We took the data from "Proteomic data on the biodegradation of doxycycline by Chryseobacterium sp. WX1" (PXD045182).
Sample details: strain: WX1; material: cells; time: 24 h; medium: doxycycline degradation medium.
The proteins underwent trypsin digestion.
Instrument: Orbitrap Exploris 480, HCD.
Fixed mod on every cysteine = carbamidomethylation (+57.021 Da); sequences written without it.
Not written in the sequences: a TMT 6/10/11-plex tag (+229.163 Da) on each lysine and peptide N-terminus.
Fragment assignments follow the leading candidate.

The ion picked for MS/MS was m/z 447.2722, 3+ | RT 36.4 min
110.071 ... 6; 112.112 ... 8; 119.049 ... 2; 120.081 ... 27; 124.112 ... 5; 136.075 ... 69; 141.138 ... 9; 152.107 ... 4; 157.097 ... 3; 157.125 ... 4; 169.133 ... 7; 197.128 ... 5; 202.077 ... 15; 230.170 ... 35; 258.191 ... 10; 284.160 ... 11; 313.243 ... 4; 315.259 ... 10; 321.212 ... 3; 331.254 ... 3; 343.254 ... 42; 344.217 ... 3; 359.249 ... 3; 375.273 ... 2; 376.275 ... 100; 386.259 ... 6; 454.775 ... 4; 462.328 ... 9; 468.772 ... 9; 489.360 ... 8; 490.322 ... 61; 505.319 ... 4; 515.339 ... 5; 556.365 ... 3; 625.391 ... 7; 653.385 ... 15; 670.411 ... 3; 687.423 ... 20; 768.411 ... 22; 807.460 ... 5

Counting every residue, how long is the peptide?
The peptide has 7 residues.

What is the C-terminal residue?
K (lysine).

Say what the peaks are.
{"120.08": "imm. F", "136.08": "imm. Y", "169.13": "internal T(-18.01)I-28", "197.13": "internal T(-18.01)I", "230.17": "whole tag", "315.26": "a1", "343.25": "b1", "344.22": "y4^2", "359.25": "y1-17", "376.28": "y1", "462.33": "a2", "489.36": "y2", "490.32": "b2", "625.39": "a3", "653.39": "b3", "687.42": "y4", "768.41": "b4"}

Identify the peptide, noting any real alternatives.
LFYDT(-18.01)IK (confidence 0.90)